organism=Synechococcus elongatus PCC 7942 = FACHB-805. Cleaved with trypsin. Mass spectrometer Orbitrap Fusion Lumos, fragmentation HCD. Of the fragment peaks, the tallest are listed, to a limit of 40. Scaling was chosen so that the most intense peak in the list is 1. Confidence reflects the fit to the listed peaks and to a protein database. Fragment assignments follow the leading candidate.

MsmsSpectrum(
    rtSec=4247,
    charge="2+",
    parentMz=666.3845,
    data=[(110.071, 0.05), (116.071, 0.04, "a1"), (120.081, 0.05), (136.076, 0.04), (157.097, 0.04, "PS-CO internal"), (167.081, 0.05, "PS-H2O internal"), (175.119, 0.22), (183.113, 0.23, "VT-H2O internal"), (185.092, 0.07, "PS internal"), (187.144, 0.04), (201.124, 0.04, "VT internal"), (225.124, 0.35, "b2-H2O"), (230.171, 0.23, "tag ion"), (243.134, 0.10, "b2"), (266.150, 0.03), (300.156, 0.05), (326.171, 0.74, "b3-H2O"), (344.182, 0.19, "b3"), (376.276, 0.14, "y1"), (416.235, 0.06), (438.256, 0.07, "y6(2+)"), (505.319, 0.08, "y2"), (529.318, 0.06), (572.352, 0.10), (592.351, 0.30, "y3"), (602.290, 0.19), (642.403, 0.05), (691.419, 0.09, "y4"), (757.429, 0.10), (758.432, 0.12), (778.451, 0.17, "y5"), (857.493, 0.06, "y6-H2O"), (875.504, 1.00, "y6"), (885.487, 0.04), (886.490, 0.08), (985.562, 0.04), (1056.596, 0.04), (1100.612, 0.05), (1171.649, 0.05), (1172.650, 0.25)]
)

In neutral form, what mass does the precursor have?
The value is 1330.754 Da, the product of (m/z − 1.00728) and 2.

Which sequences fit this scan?
(+42.01)-TVTLPSVSEK(+229.16)
Estimated confidence: very strong
Looks chimeric with: (+229.16)-GELIDQVAVR/2 at m/z 664.89, with y1 175.12, b2 416.24, b3 529.32, y5 572.35, b4 642.40, b5 757.43, b6 885.49